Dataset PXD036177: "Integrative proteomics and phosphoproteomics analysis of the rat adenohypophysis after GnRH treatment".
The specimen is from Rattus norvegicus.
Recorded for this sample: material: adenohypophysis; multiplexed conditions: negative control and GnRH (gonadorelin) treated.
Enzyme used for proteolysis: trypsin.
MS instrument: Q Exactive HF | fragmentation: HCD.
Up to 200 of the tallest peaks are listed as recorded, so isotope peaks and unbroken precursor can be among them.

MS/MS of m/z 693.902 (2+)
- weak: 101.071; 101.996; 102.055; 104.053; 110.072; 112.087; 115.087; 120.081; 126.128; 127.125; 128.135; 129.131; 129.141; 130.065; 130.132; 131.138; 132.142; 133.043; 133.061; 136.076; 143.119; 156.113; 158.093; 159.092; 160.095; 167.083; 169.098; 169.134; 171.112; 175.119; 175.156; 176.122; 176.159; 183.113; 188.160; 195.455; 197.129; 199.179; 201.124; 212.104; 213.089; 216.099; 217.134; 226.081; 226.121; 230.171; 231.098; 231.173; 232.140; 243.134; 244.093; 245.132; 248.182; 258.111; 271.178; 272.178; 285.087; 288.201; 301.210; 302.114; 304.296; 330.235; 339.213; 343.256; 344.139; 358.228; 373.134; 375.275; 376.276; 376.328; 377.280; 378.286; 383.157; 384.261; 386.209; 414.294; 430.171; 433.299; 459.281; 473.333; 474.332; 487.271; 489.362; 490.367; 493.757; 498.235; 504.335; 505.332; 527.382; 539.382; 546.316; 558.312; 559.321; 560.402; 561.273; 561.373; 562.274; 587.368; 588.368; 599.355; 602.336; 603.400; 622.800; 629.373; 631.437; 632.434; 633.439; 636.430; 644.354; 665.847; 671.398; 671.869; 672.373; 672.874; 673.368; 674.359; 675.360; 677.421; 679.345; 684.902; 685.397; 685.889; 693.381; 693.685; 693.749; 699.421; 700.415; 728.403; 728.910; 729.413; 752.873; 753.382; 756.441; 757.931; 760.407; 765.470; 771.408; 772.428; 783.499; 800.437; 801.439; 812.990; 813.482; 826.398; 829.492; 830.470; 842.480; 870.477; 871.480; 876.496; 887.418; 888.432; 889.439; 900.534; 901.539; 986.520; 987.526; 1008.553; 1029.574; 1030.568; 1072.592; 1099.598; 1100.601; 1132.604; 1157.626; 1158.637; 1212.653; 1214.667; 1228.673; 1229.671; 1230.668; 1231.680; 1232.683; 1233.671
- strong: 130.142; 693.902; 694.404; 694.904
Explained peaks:
y1 +R 175.119
y2 +L 288.201
y4 +WL 587.368
y6 +LE 829.492
y7 +A 900.534
y8 +E 1029.574
b1 +[TMT6plex]-Q 358.228
b2 +E 487.271
b3 +A 558.312
b4 +L 671.398
b5 +E 800.437
b6 +W 986.520
b7 +L 1099.598
y1-NH3 158.093
y2-NH3 271.178
y3-NH3 384.261
a1 330.235
a2 459.281
precursor-H2O²⁺ 684.902
precursor-NH3²⁺ 685.397
precursor²⁺ 693.902
imm(Q) 101.071
imm(E) 102.055
imm(R-NH3) 112.087
imm(W) 159.092
intact tag 230.171
reporter ion 126.128
reporter ion 127.125
reporter ion 128.135
reporter ion 129.131
reporter ion 129.141
reporter ion 130.132
reporter ion 130.142
reporter ion 131.138
reporter ion iso1 132.142
imm(W) iso1 160.095
y1 iso1 176.122
intact tag iso1 231.173
y2-NH3 iso1 272.178
y4 iso1 588.368
precursor²⁺ iso1 694.404
precursor²⁺ iso2 694.904
b5 iso1 801.439
y7 iso1 901.539
b6 iso1 987.526
b7 iso1 1100.601
Top hit: [TMT6plex]-QEALEWLLR
Probability correct: 99%
Close rivals: none in contention
Formula: C61[13C]4H104N15[15N]O17 | Monoisotopic mass: 1385.7870 Da | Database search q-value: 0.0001 | Protein match: Xaa-Pro aminopeptidase 1 (Xpnpep1, O54975) | Position in protein: 606-614 | Protein's organism: Rattus norvegicus | Observed mass: 1385.789 Da | Residues the ladder does not order: none